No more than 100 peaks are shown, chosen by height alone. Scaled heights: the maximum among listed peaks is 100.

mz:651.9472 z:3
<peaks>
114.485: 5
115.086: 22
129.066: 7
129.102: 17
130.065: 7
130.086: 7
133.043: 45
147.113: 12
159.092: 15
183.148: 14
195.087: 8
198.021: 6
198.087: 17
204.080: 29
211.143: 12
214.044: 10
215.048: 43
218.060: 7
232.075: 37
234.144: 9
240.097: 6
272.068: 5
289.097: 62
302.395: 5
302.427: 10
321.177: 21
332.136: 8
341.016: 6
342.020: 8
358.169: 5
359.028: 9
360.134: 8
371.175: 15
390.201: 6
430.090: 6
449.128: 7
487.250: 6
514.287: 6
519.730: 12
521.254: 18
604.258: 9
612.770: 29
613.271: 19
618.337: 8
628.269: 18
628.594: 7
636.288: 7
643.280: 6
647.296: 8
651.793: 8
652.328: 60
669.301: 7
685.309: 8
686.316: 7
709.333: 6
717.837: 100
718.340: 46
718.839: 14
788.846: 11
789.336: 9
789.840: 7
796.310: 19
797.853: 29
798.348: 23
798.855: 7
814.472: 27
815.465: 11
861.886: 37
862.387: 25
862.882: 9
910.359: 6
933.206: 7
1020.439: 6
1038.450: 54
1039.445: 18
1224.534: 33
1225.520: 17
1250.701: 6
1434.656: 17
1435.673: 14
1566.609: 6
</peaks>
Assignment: AC(+57.02)GAC(+57.02)PLWGK(+57.02)C(+57.02)DAESSK
How sure: moderate, 75%
Observed mass: 1952.820 Da
Ion assignments:
- y1 +K, 147.113
- y2 +S, 234.144
- y3 +S, 321.177
- y5 +AE, 521.254
- y6 +D, 636.288
- y7 +C(+57.02), 796.310
- y9 +GK(+57.02), 1038.450
- y9²⁺, 519.730
- y10 +W, 1224.534
- y10²⁺, 612.770
- y11²⁺ +L, 669.301
- y12 +P, 1434.656
- y12²⁺, 717.837
- y13²⁺ +C(+57.02), 797.853
- y15²⁺ +GA, 861.886
- y16³⁺ +C(+57.02), 628.269
- b2 +AC(+57.02), 232.075
- b3 +G, 289.097
- b4 +A, 360.134
- y1-H2O, 129.102
- y1-NH3, 130.086
- y9-H2O, 1020.439
- y10-NH3²⁺, 604.258
- y12-NH3²⁺, 709.333
- y13-H2O²⁺, 788.846
- y13-NH3²⁺, 789.336
- a2, 204.080
- a4, 332.136
- internal GA, 129.066
- internal PL-CO, 183.148
- internal PL, 211.143
- internal C(+57.02)G, 218.060
- internal C(+57.02)PL, 371.175
- internal C(+57.02)GAC(+57.02), 449.128
- Imm-C(cam), 133.043
- Imm-W, 159.092
- y10²⁺+i, 613.271
- y12²⁺+i, 718.340
- y12²⁺+2i, 718.839
- y13-NH3²⁺+i, 789.840
- y13²⁺+i, 798.348
- y13²⁺+2i, 798.855
- y15²⁺+i, 862.387
- y15²⁺+2i, 862.882
- y9+i, 1039.445

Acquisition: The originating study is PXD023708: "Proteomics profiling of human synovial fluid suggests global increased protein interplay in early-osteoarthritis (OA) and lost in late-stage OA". Origin (species): Homo sapiens. Sample details: material: synovial fluid; clinical group: knee osteoarthritis. For digestion, trypsin was used. Instrument: Q Exactive HF-X (fragmentation by HCD).